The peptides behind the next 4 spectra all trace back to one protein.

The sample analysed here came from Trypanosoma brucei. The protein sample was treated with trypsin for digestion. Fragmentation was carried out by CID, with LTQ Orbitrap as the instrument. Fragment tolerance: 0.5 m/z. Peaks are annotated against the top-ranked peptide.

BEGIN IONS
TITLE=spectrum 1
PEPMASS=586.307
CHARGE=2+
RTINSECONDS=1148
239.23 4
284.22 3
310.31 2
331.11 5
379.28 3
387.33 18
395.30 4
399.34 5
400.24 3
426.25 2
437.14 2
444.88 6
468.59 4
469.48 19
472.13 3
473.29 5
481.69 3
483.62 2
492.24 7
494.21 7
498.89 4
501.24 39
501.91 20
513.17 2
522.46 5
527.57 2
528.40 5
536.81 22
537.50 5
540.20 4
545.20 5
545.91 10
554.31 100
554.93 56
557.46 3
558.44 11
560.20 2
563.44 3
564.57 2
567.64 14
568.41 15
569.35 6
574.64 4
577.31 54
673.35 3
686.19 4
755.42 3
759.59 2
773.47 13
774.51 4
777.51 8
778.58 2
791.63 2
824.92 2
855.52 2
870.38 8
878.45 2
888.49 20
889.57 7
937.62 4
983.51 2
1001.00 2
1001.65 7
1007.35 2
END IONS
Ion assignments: y3 (395.30), y4 (558.44), y6 (773.47), y6++ (387.33), y7 (888.49), y7++ (444.88), y8 (1001.65), y8++ (501.24), y9++ (536.81), b3 (284.22), b4 (399.34), b7 (777.51), b8 (878.45), y6-H2O (755.42), parent-H2O++ (577.31), y6 iso1 (774.51), b7 iso1 (778.58), y7 iso1 (889.57)
Best candidate: VALDSKYTM[Oxidation]K
Posterior probability: 99%
Other candidates: none found

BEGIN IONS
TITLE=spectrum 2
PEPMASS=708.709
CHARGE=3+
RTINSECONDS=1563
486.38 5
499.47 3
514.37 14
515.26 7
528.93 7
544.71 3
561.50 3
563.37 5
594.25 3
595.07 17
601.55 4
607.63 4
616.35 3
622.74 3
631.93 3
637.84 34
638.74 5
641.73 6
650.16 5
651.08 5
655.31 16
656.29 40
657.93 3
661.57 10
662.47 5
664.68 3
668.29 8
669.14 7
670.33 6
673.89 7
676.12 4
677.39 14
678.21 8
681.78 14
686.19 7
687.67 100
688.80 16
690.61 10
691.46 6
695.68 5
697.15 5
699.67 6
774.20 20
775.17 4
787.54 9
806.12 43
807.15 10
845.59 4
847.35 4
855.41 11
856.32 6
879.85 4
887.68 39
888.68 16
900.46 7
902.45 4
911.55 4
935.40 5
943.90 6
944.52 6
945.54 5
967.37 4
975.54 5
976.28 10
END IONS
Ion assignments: y6 (787.54), y12++ (677.39), y15++ (806.12), y16++ (887.68), y17+++ (637.84), y18+++ (661.57), b5 (514.37)
Best candidate: AAAHYGVTPAEGVLSHM[Oxidation]LKR
Posterior probability: 99%
Other candidates: none found

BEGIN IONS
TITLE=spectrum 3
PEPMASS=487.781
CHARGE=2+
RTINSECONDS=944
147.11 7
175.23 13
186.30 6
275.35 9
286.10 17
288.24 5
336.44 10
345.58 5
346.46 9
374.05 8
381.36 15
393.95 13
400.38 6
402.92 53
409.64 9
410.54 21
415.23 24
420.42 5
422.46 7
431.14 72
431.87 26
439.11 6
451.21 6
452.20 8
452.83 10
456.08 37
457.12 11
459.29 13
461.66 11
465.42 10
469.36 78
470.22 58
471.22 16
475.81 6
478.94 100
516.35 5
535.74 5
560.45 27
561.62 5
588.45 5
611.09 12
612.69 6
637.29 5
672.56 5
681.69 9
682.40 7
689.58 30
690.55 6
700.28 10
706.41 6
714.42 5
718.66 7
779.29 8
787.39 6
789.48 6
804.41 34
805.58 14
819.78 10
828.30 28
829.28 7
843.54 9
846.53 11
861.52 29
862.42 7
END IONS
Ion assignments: y1 (147.11), y2 (275.35), y4 (459.29), y5 (560.45), y6 (689.58), y7 (804.41), y7++ (402.92), y8 (861.52), y8++ (431.14), b3 (286.10), b4 (415.23), b5 (516.35), b7 (700.28), y7-NH3 (787.39), b7-H2O (682.40), parent-H2O++ (478.94), y5 iso1 (561.62), y6 iso1 (690.55), y7 iso1 (805.58), y8 iso1 (862.42)
Best candidate: LGDETIAKK
Posterior probability: 99%
Other candidates: none found

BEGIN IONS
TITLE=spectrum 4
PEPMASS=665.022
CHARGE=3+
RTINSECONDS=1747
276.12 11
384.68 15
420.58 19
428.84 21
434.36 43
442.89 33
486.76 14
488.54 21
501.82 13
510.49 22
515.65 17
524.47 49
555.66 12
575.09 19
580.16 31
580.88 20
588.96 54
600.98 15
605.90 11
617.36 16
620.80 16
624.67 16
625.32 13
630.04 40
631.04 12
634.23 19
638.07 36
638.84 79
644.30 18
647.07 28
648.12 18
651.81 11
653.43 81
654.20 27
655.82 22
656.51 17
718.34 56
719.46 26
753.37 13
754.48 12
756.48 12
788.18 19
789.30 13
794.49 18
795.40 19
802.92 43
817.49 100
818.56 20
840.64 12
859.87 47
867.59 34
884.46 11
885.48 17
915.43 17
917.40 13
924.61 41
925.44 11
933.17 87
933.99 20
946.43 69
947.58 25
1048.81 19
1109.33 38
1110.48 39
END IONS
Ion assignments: y2 (276.12), y5 (617.36), y6 (718.34), y7 (817.49), y8 (946.43), y9 (1109.33), y9++ (555.66), y15++ (867.59), y16++ (933.17), b8 (884.46), b8++ (442.89), b9++ (524.47), b10++ (588.96), b11++ (638.07), b13++ (753.37), b14++ (802.92), b15++ (859.87), y6 iso1 (719.46), y7 iso1 (818.56), y8 iso1 (947.58)
Best candidate: KMRPGTNVYEVTEVIEK
Posterior probability: 99%
Other candidates: none found

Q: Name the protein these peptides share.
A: Aminopeptidase, putative (Tb10.61.1870, Q387N9).

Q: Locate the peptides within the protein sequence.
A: LGDETIAKK (69-77), KMRPGTNVYEVTEVIEK (173-189), AAAHYGVTPAEGVLSHMLKR (190-209), VALDSKYTMK (264-273).

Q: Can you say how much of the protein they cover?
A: covered=56; length=382 residues; coverage=15%